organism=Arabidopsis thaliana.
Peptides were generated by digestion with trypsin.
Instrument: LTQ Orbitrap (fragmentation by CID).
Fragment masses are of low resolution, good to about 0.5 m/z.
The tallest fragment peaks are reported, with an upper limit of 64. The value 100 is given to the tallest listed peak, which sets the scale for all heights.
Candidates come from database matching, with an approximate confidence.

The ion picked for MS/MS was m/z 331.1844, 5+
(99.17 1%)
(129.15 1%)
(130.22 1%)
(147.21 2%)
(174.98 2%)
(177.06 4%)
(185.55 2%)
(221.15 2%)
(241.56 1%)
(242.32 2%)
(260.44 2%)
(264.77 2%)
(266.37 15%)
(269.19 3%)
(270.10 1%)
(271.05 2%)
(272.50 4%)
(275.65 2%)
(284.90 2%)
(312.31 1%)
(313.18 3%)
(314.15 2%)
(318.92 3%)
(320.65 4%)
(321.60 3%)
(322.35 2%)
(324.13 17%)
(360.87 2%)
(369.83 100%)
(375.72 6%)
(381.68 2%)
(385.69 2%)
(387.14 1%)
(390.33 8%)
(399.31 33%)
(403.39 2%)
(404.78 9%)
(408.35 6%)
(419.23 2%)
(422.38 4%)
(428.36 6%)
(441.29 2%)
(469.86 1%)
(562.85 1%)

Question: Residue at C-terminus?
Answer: Lysine, i.e. K.

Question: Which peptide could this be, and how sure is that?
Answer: KIQASGETVGLHHFK
Assignment confidence: 99%

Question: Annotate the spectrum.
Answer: {"404.78": "y11^3", "264.77": "b5^2", "408.35": "b8^2", "399.31": "b8-H2O^2", "369.83": "y6^2 or y10-H2O^3"}

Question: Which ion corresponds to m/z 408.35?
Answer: m/z 408.35: b8^2, the first 8 residues (KIQASGET), charge 2+.

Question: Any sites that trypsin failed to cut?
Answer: Yes; the enzyme missed 1, after K1.